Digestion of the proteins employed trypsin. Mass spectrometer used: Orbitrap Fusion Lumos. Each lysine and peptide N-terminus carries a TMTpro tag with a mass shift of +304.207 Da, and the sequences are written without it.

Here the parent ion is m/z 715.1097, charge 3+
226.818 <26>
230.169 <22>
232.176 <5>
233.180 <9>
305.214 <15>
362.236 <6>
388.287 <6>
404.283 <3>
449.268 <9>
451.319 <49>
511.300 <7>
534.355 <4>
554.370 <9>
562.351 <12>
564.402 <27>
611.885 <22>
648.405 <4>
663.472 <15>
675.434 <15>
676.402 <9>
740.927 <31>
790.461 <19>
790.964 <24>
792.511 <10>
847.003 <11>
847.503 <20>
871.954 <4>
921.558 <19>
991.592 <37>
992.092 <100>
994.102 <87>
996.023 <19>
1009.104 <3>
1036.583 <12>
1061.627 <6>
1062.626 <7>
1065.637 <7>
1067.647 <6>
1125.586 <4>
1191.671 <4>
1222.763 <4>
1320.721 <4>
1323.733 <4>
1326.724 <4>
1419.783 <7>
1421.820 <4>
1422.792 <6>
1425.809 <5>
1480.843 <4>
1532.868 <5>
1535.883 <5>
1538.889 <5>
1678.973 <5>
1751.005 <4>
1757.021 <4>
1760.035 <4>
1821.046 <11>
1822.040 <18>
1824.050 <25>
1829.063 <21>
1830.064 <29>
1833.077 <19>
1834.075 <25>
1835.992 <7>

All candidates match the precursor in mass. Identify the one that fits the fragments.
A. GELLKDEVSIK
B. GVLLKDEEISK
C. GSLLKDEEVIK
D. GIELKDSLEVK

C, namely GSLLKDEEVIK.

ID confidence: confident, 99%
Explained peaks:
y1	451.319
b8²⁺	740.927
y2	564.402
b9²⁺+i	790.964
b6²⁺	611.885
b10²⁺+i	847.503
b9²⁺	790.461
y5	921.558
tag ion	305.214
y3	663.472
b4	675.434
b3	562.351
y6	1036.583
b10²⁺	847.003
y4	792.511
b2	449.268
b5²⁺	554.370
b7²⁺	676.402
b1	362.236
b8	1480.843
a3	534.355
b6	1222.763